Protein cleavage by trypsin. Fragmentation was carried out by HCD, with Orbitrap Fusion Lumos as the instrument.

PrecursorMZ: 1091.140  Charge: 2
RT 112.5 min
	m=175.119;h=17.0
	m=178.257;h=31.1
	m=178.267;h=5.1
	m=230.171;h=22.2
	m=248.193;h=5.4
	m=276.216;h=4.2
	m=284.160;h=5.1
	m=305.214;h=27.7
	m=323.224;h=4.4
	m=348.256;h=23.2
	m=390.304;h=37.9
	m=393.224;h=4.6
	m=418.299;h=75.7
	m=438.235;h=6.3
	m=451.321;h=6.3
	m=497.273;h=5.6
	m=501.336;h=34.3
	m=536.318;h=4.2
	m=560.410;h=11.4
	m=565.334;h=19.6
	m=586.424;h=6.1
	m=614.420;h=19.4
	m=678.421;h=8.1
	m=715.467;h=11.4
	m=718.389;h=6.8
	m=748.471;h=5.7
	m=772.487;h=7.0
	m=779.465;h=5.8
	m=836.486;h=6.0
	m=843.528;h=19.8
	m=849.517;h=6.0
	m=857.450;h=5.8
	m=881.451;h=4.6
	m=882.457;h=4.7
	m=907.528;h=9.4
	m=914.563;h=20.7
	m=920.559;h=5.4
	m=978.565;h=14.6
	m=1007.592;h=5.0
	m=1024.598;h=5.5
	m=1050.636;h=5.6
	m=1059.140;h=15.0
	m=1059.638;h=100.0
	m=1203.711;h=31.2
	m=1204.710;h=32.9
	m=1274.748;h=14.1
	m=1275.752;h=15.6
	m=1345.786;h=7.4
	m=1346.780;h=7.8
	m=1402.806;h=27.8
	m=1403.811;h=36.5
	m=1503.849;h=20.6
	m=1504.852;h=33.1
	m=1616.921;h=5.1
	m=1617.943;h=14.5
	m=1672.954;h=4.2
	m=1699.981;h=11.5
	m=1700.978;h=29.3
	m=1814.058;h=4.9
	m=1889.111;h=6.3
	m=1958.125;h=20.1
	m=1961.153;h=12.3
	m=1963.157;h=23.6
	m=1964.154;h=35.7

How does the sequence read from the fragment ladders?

For the precursor at m/z 1091.140 in charge state 2+, the neutral mass is 2180.265 Da.

y ions in order from the C-terminus, measured from water plus a proton (19.018):
y1 175.119: +156.101 = R
y? 536.318: +361.199 = an unresolved gap
y? 748.471: +212.153 = a gap that could be L/I + V
y? 849.517: +101.046 = T
y? 920.559: +71.042 = A
y? 1007.592: +87.033 = S
y? 1203.711: +196.119 = a gap that could be P + V
y? 1274.748: +71.037 = A
y? 1345.786: +71.038 = A
y? 1402.806: +57.020 = G
y? 1503.849: +101.043 = T
y? 1616.921: +113.072 = L/I
From the final y ion to the whole peptide (MH+): 564.35 = a gap that could be F + L/I, after taking off the terminal +304.21

b ladder from the N-terminus, baseline proton = 1.007:
b1 418.299: +417.292 = L/I with the terminal +304.21
b2 565.334: +147.035 = M(+15.99)
b3 678.421: +113.087 = L/I
b4 779.465: +101.044 = T
b5 836.486: +57.021 = G
b6 907.528: +71.042 = A
b7 978.565: +71.037 = A

From these steps alone: (+304.21)-LM(+15.99)LTGAA[196.119 Da]SAT[212.153 Da][361.199 Da]R. L is written for L/I.

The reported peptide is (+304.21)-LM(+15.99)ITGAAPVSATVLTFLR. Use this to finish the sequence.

PV accounts for the 196.119 gap (calc. 196.121).
VL accounts for the 212.153 gap (calc. 212.152).
TFL accounts for the 361.199 gap (calc. 361.200).
Total: 2180.256 Da calculated, 2180.265 Da from the precursor.

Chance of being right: 99%
Identified fragments:
mz,ion
175.119,y(1)
284.160,internal PVS
305.214,cleaved tag
390.304,a(1)
418.299,b(1)
501.336,b(2)-64
536.318,y(4)
565.334,b(2)
614.420,b(3)-64
678.421,b(3)
715.467,b(4)-64
748.471,y(6)
772.487,b(5)-64
779.465,b(4)
836.486,b(5)
843.528,b(6)-64
849.517,y(7)
907.528,b(6)
914.563,b(7)-64
920.559,y(8)
978.565,b(7)
1007.592,y(9)
1059.140,p-64(2+)
1203.711,y(11)
1204.710,y(11) M+1
1274.748,y(12)
1275.752,y(12) M+1
1345.786,y(13)
1346.780,y(13) M+1
1402.806,y(14)
1403.811,y(14) M+1
1503.849,y(15)
1504.852,y(15) M+1
1616.921,y(16)
1699.981,y(17)-64